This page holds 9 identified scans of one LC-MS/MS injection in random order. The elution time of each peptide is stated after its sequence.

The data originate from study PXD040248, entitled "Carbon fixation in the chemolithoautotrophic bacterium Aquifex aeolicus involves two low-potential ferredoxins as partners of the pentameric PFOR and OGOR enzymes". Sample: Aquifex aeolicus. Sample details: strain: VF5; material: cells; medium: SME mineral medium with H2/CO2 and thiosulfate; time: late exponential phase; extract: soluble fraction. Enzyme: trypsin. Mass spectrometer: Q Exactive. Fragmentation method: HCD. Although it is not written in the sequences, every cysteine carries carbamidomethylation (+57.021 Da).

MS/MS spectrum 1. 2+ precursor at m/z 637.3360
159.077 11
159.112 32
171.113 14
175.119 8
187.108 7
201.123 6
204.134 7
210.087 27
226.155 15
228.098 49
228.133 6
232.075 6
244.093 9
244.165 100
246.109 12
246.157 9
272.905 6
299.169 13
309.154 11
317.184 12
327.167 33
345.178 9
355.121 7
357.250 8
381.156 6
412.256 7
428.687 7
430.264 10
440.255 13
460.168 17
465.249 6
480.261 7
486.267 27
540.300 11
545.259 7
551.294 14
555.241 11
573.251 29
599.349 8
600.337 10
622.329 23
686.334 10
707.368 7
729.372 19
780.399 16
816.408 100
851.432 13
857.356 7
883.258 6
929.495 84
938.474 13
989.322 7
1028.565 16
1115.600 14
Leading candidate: GTSVLSEQDIPK
Confidence: 99%
Assigned peaks: 244.165 y2 +PK | 357.250 y3 +I | 600.337 y5 +QD | 729.372 y6 +E | 816.408 y7 +S | 929.495 y8 +L | 465.249 y8^2+ | 1028.565 y9 +V | 1115.600 y10 +S | 159.077 b2 +GT | 246.109 b3 +S | 345.178 b4 +V | 226.155 y2-H2O | 228.098 b3-H2O | 327.167 b4-H2O | 440.255 b5-H2O | 317.184 a4 | 159.112 SV-CO internal | 187.108 SV internal | 201.123 LS internal | 244.093 QD internal | 460.168 SEQD internal
Probably mixed in: AVICASTGNTSASAAAYAAR/3 at m/z 638.31, with 171.113 b2 | 175.119 y1 | 246.157 y2 | 480.261 y4 | 551.294 y5 | 622.329 y6 | 780.399 y8 | 851.432 y9 | 938.474 y10
Recorded at 74.4 min

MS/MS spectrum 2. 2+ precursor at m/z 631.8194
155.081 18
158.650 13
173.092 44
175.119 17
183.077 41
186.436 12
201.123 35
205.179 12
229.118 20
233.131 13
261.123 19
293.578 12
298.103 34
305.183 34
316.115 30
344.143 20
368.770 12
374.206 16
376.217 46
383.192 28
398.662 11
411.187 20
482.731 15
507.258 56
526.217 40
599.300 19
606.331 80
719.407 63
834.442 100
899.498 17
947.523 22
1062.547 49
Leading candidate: EADLDIVMAGTK
Confidence: 99%
Assigned peaks: 305.183 y3 +GTK | 376.217 y4 +A | 507.258 y5 +M | 606.331 y6 +V | 719.407 y7 +I | 834.442 y8 +D | 947.523 y9 +L | 1062.547 y10 +D | 316.115 b3 +EAD | 183.077 b2-H2O | 298.103 b3-H2O | 411.187 b4-H2O | 526.217 b5-H2O | 173.092 a2 | 201.123 DL-CO internal | 229.118 DL internal | 344.143 DLD internal
Recorded at 97.1 min

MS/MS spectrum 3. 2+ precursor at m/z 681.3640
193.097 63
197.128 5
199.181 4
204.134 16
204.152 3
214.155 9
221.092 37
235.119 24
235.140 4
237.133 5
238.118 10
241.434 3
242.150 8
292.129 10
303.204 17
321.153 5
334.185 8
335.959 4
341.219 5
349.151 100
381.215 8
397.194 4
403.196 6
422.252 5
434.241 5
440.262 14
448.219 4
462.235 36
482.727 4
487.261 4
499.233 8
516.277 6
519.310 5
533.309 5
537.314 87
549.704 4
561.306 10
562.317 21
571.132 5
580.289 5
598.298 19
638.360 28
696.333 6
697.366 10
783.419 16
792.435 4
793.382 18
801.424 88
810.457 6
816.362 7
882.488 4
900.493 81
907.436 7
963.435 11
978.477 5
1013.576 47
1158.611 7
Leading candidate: GYQLVYTPHVGK
Confidence: 99%
Assigned peaks: 204.134 y2 +GK | 303.204 y3 +V | 440.262 y4 +H | 537.314 y5 +P | 638.360 y6 +T | 801.424 y7 +Y | 900.493 y8 +V | 1013.576 y9 +L | 221.092 b2 +GY | 349.151 b3 +Q | 462.235 b4 +L | 561.306 b5 +V | 422.252 y4-H2O | 783.419 y7-H2O | 882.488 y8-H2O | 562.317 y10-H2O^2+ | 193.097 a2 | 321.153 a3 | 434.241 a4 | 533.309 a5 | 214.155 QL-CO internal | 235.119 PH internal | 237.133 HV internal | 242.150 QL internal | 292.129 YQ internal | 334.185 PHV internal | 341.219 QLV internal | 499.233 YTPH internal
Recorded at 77.2 min

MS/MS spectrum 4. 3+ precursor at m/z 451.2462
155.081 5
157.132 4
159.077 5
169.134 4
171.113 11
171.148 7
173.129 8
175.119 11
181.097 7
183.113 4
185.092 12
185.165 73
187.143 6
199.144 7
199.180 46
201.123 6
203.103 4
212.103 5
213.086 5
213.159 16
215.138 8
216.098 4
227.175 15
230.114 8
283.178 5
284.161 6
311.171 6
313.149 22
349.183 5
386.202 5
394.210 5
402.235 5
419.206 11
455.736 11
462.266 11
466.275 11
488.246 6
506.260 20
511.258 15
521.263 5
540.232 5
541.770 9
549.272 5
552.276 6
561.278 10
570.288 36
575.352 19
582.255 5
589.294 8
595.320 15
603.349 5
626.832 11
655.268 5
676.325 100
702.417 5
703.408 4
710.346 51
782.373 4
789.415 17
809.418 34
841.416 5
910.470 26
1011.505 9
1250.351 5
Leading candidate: VIGATTVDEYRK
Confidence: 99%
Assigned peaks: 466.275 y3 +YRK | 595.320 y4 +E | 710.346 y5 +D | 809.418 y6 +V | 910.470 y7 +T | 455.736 y7^2+ | 1011.505 y8 +T | 506.260 y8^2+ | 541.770 y9^2+ +A | 570.288 y10^2+ +G | 626.832 y11^2+ +I | 213.159 b2 +VI | 561.278 y10-H2O^2+ | 185.165 a2 | 212.103 GAT-H2O internal | 230.114 GAT internal
Recorded at 52.3 min

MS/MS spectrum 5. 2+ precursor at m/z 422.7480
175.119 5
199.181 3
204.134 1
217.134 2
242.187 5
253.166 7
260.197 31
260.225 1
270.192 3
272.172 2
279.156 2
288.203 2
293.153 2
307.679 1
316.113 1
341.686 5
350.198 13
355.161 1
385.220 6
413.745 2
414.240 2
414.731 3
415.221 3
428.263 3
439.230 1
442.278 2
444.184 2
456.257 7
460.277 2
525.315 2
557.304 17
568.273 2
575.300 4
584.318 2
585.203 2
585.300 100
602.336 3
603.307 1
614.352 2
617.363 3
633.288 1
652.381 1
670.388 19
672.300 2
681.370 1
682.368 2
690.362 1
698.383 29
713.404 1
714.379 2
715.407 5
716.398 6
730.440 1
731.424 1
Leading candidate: IRDAELK
Confidence: 95%
Assigned peaks: 260.197 y2 +LK | 460.277 y4 +AE | 575.300 y5 +D | 270.192 b2 +IR | 385.220 b3 +D | 456.257 b4 +A | 585.300 b5 +E | 293.153 b5^2+ | 698.383 b6 +L | 242.187 y2-H2O | 714.379 y6-NH3 | 253.166 b2-NH3 | 439.230 b4-NH3 | 568.273 b5-NH3 | 428.263 a4 | 557.304 a5 | 670.388 a6 | 413.745 precursor-H2O^2+ | 414.240 precursor-NH3^2+ | 316.113 DAE internal
Recorded at 13.1 min

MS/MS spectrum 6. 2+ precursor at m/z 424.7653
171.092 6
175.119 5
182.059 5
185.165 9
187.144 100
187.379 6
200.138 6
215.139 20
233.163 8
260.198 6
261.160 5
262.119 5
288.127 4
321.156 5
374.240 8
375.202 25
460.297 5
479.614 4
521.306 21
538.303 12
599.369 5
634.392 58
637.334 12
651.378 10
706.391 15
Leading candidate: TLLFNIK
Confidence: 95%
Assigned peaks: 260.198 y2 +IK | 374.240 y3 +N | 521.306 y4 +F | 261.160 y4^2+ | 634.392 y5 +L | 215.139 b2 +TL | 187.144 a2 | 262.119 FN internal | 375.202 LFN internal
Recorded at 96.8 min

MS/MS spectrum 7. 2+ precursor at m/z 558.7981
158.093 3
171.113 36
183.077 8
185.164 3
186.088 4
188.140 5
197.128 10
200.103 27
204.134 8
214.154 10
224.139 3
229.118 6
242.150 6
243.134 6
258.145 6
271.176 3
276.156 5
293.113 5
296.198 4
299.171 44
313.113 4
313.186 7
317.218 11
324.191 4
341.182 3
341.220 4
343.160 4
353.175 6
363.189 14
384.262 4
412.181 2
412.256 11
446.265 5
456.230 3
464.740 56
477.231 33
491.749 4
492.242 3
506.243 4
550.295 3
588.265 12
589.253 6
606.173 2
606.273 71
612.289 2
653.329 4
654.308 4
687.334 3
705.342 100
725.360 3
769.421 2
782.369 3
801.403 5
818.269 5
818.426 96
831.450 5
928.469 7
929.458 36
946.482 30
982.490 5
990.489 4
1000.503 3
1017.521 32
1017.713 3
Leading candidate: VAQLVENSEK
Confidence: 99%
Assigned peaks: 276.156 y2 +EK | 363.189 y3 +S | 477.231 y4 +N | 606.273 y5 +E | 705.342 y6 +V | 353.175 y6^2+ | 818.426 y7 +L | 946.482 y8 +Q | 1017.521 y9 +A | 171.113 b2 +VA | 299.171 b3 +Q | 412.256 b4 +L | 258.145 y2-H2O | 588.265 y5-H2O | 589.253 y5-NH3 | 687.334 y6-H2O | 801.403 y7-NH3 | 928.469 y8-H2O | 929.458 y8-NH3 | 464.740 y8-H2O^2+ | 1000.503 y9-NH3 | 271.176 a3 | 384.262 a4 | 200.103 AQ internal | 214.154 QL-CO internal | 229.118 VE internal | 242.150 QL internal | 313.186 AQL internal | 341.220 QLV internal | 343.160 VEN internal
Recorded at 31.0 min

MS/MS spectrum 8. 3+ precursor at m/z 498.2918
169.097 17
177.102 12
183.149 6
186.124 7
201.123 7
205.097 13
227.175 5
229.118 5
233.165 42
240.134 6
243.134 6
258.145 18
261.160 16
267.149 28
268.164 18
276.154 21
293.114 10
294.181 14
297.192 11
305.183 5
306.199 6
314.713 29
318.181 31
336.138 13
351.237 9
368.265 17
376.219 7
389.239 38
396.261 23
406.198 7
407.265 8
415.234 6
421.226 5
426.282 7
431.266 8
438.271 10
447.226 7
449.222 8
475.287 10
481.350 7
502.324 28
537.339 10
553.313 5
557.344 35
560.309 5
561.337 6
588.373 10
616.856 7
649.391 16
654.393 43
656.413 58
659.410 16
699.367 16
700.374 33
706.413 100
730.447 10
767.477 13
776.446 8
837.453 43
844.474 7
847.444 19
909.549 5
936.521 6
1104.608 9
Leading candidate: FLKPAVMGFLLEK
Confidence: 99%
Assigned peaks: 276.154 y2 +EK | 389.239 y3 +L | 502.324 y4 +L | 649.391 y5 +F | 706.413 y6 +G | 837.453 y7 +M | 936.521 y8 +V | 616.856 y11^2+ +KPA | 261.160 b2 +FL | 557.344 b5 +KPA | 656.413 b6 +V | 844.474 b8 +MG | 258.145 y2-H2O | 186.124 b3-H2O^2+ | 233.165 a2 | 169.097 PA internal | 177.102 GF-CO internal | 205.097 GF internal | 227.175 LL internal | 243.134 LE internal | 268.164 PAV internal | 297.192 KPA internal | 318.181 GFL internal | 336.138 MGF internal | 396.261 KPAV internal | 431.266 GFLL internal | 449.222 MGFL internal
Recorded at 128.7 min

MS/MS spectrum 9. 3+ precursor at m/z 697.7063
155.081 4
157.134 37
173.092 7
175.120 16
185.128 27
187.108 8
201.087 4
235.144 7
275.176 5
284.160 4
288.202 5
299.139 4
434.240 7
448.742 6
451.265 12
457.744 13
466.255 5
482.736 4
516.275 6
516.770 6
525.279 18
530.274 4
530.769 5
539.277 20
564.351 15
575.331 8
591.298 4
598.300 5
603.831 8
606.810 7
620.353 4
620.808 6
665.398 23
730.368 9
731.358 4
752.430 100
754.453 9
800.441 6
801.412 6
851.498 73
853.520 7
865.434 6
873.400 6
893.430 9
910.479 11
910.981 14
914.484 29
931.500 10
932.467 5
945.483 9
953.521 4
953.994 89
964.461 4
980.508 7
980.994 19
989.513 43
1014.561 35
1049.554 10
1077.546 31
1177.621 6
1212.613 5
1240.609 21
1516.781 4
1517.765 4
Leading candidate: LASFRPQNYYVSTLYLR
Confidence: 99%
Assigned peaks: 175.120 y1 +R | 288.202 y2 +L | 451.265 y3 +Y | 564.351 y4 +L | 665.398 y5 +T | 752.430 y6 +S | 851.498 y7 +V | 1014.561 y8 +Y | 1177.621 y9 +Y | 1516.781 y12 +PQN | 910.479 y14^2+ +FR | 953.994 y15^2+ +S | 989.513 y16^2+ +A | 185.128 b2 +LA | 575.331 b5 +SFR | 800.441 b7 +PQ | 914.484 b8 +N | 457.744 b8^2+ | 1077.546 b9 +Y | 539.277 b9^2+ | 1240.609 b10 +Y | 620.808 b10^2+ | 434.240 y3-NH3 | 945.483 y15-NH3^2+ | 980.508 y16-H2O^2+ | 980.994 y16-NH3^2+ | 448.742 b8-H2O^2+ | 530.274 b9-H2O^2+ | 530.769 b9-NH3^2+ | 157.134 a2 | 1049.554 a9 | 1212.613 a10 | 187.108 VS internal | 910.981 y14^2+ isotope
Recorded at 124.9 min